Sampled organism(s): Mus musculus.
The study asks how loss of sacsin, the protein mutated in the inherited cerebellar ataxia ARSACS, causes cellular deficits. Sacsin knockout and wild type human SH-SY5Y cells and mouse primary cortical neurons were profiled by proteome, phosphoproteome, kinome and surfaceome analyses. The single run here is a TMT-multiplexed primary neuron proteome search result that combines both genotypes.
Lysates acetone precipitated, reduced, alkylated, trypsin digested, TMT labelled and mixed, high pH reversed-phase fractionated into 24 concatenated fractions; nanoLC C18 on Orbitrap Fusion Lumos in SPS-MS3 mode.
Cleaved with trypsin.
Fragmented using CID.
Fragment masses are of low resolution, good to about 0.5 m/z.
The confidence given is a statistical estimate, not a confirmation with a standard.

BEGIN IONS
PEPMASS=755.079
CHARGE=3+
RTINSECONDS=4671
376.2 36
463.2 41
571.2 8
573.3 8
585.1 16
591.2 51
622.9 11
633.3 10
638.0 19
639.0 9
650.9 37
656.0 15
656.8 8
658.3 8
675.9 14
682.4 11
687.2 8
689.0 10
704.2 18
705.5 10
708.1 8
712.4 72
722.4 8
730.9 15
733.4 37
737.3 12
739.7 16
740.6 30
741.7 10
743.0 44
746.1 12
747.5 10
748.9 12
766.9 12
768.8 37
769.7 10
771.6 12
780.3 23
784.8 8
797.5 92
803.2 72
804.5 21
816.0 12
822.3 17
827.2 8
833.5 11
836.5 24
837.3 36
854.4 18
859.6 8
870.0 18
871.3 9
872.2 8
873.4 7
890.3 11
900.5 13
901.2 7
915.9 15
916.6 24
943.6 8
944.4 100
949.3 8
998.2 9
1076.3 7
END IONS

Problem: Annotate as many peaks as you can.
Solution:
376.2	y1
463.2	y2
591.2	y3
622.9	b10^2
682.4	y11^2
704.2	y4
730.9	y12^2
780.3	b13^2
803.2	b5
804.5	y13^2
833.5	y5
837.3	b14^2
890.3	y6
900.5	b6 or y15-18^2
944.4	b16^2

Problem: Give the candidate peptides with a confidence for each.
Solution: (tmt)-DTPLFPSSLGEGEIQSK(tmt), probability 99%

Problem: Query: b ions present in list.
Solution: b5, b10, b13, b14 and b16.

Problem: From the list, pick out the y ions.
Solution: y1, y2, y3, y4, y5, y6, y11, y12 and y13.